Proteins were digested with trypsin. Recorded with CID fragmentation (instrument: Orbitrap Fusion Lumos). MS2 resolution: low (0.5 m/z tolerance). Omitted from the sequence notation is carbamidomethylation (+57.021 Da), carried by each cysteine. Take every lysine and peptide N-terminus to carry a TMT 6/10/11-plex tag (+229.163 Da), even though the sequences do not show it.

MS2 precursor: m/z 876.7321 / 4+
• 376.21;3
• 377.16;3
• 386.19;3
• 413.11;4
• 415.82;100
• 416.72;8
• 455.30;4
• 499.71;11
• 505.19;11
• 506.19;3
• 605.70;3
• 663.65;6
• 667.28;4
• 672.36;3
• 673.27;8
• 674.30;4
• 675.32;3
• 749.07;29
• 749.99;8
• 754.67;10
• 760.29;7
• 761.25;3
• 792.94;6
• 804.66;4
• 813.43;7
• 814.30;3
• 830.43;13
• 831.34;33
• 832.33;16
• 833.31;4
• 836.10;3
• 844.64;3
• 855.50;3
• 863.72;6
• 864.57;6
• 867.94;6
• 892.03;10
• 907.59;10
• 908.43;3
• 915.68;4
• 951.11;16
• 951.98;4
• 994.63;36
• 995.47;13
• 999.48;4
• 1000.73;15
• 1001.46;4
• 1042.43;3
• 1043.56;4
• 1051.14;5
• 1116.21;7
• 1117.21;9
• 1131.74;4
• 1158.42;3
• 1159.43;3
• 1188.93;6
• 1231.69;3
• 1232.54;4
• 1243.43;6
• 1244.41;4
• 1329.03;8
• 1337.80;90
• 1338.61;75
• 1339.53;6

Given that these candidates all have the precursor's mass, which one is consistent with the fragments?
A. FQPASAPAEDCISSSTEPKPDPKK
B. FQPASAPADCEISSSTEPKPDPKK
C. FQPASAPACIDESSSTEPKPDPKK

Answer: A, FQPASAPAEDCISSSTEPKPDPKK.

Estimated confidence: near certain, 99%
Peak annotations:
y1 376.21
y3 830.43
y3^2 415.82
y7^2 749.07
y10^2 907.59
y11^2 951.11
y12^2 994.63
y13^2 1051.14
y14^3 754.67
y18^3 892.03
y22^3 1000.73
b2 505.19
b4 673.27
b5 760.29
b6 831.34
b8 999.48
b10 1243.43
b19^2 1231.69
b21^2 1337.80
b21-17^2 or b21-18^2 1329.03
b2 M+1 506.19
b4 M+1 674.30
b5 M+1 761.25
b6 M+1 832.33
b10 M+1 1244.41